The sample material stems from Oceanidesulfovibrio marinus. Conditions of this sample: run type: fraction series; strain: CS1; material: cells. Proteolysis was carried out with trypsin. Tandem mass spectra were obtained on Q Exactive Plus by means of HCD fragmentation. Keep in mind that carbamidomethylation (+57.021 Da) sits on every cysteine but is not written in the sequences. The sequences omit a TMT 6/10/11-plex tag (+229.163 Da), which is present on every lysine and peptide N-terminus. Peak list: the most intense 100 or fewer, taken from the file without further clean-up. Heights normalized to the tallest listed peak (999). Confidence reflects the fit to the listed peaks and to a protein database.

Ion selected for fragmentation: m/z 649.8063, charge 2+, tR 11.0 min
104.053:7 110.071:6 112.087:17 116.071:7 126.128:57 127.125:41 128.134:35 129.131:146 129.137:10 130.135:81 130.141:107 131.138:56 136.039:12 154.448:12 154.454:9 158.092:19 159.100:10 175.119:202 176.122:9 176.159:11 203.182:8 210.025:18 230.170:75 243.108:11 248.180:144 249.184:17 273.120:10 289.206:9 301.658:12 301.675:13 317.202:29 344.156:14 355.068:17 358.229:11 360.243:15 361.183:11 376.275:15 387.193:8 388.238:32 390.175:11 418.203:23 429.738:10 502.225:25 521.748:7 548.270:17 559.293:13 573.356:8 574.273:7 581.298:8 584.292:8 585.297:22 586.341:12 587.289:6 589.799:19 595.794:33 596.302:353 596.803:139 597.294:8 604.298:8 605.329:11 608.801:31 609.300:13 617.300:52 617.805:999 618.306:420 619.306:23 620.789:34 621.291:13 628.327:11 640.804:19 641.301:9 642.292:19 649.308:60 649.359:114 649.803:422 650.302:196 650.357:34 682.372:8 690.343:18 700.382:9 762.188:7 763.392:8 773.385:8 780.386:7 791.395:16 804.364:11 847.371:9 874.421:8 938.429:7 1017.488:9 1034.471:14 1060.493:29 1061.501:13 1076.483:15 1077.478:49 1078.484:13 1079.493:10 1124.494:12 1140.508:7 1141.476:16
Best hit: SACAATM[+15.9949]ADR
Est. probability: 99%
Next best: -
PTMs: oxidation on M7 | Mass error: +1.8 ppm | Matched intensity: 66% | Source protein: Phage shock protein PspA (pspA, A0ABX6NHK4) | Location: 45-54 | Residues the ladder does not order: A8-D9
Annotated peaks:
104.053: imm M
112.087: imm R-NH3
126.128: reporter ion
127.125: reporter ion
128.134: reporter ion
129.131: reporter ion
129.137: reporter ion
130.135: reporter ion
130.141: reporter ion
131.138: reporter ion
158.092: y1-NH3+
175.119: y1+
176.122: y1+ iso1
230.170: cleaved tag
273.120: y2-NH3+
289.206: a1+
317.202: b1+
344.156: y3-NH3+
360.243: a2+
361.183: y3+
388.238: b2+
548.270: b3+
617.805: prec-CH4SO++
618.306: prec-CH4SO++ iso1
640.804: prec-H2O++
641.301: prec-H2O++ iso1
649.803: prec++
650.302: prec++ iso1
690.343: b5+
763.392: a6+
773.385: b6-H2O+
791.395: b6+
847.371: y8-CH4SO+
938.429: b7+
1060.493: b9-CH4SO+
1061.501: b9-CH4SO+ iso1
1124.494: b9+